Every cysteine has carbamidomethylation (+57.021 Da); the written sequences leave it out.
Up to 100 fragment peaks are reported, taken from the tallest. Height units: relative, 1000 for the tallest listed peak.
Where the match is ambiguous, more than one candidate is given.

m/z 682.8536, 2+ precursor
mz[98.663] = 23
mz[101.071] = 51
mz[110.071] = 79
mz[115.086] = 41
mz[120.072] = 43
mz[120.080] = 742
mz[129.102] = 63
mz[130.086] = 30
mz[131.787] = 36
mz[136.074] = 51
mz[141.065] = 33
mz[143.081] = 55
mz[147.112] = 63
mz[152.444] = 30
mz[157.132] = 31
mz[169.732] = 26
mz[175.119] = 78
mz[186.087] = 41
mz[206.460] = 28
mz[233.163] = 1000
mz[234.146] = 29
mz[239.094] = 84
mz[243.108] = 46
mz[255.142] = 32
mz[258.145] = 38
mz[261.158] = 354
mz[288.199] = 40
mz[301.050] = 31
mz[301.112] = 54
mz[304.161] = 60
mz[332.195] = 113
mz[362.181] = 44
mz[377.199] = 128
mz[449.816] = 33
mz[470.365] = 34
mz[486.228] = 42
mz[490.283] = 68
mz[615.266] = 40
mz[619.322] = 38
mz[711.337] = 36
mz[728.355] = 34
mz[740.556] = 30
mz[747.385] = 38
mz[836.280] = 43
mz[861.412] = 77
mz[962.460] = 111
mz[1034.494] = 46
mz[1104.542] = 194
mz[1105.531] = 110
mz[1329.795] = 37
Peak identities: y1+ +K (147.112), y3+ +TE (377.199), y4+ +L (490.283), y5+ +E (619.322), y6+ +Q (747.385), y7+ +N (861.412), y8+ +T (962.460), y10+ +AA (1104.542), b2+ +FI (261.158), b3+ +A (332.195), y1-H2O+ (129.102), y1-NH3+ (130.086), y2-H2O+ (258.145), b7-H2O+ (728.355), a2+ (233.163), int. AA-CO (115.086), int. AA (143.081), int. NQ (243.108), Imm-Q (101.071), Imm-F (120.080)
Likeliest peptide: FIAATNQELTEK (99%)
Mods: none
Molecular formula: C60H97N15O21
Error: -4.2 ppm
Intensity explained: 71%
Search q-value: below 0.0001
Order taken from the database: F1-I2, T10-E11

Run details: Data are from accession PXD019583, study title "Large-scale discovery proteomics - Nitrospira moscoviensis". The sample comes from Nitrospira moscoviensis. Conditions of this sample: run type: fraction series; strain: M-1; genome: NZ_CP011801.1; material: cells; medium: NOB mineral salts medium with nitrite; setting: membrane bioreactor, steady state; extract: soluble protein fraction, high pH reversed-phase fractionated; fraction: high pH fraction 8. Peptides were generated by digestion with trypsin. Instrument = Q Exactive.